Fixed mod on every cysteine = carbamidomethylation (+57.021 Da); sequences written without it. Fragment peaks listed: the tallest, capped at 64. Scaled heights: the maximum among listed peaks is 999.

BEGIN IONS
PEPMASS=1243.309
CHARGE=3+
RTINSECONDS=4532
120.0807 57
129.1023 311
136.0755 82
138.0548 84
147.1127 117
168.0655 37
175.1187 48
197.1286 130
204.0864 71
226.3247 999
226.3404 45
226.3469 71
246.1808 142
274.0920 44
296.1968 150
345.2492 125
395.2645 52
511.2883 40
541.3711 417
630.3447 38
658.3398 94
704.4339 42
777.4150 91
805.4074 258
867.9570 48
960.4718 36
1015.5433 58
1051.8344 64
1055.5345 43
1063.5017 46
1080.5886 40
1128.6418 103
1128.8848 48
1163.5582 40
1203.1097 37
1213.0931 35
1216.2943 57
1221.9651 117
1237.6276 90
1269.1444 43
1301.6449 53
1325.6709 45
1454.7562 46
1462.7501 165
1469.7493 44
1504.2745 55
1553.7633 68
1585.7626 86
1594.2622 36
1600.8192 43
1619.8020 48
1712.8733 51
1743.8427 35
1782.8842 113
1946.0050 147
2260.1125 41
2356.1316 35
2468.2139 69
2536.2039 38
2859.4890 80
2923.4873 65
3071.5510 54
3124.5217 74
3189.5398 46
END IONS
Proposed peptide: KLGTEEFPLIDQTFYPNHKEM(+15.99)LSSTTYPVVVK (probable)
Theoretical neutral mass: 3726.8855 Da; Intensity explained: 54%; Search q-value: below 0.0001; Source protein: Synapsin-1 (Syn1, P09951); Neutral mass: 3726.905 Da; Order not shown by the fragments: K1-L2, G3-E6, P8-L9, I10-Y15, P16-N17, H18-K19, E20-L22, S23-T26, P28-V29
Peak identities: [(541.3711, "y5"), (129.1023, "y1-H2O"), (805.4074, "b7"), (296.1968, "PVV internal"), (1946.0050, "y17"), (246.1808, "y2"), (197.1286, "PV internal"), (345.2492, "y3"), (147.1127, "y1"), (1221.9651, "prec-CH4SO³⁺"), (1782.8842, "b15"), (658.3398, "b6"), (777.4150, "a7"), (1237.6276, "prec-NH3³⁺"), (1585.7626, "b27-NH3²⁺"), (136.0755, "imm(Y)"), (2859.4890, "y25-CH4SO"), (2468.2139, "y21-NH3"), (2923.4873, "y25"), (1015.5433, "b9"), (120.0807, "imm(F)"), (395.2645, "PVVV internal"), (867.9570, "y15²⁺"), (1454.7562, "b13-H2O"), (1469.7493, "y13"), (704.4339, "y6"), (511.2883, "b5-H2O"), (1080.5886, "y10"), (630.3447, "a6"), (1594.2622, "b27²⁺"), (1743.8427, "y30²⁺")]

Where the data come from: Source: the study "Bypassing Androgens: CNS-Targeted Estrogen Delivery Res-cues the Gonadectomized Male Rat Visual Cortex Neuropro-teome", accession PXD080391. organism=Rattus norvegicus. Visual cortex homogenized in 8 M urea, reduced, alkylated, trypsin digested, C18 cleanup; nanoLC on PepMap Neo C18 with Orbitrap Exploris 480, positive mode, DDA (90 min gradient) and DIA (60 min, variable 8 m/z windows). The protein sample was treated with trypsin for digestion. The instrument used was Orbitrap Exploris 480.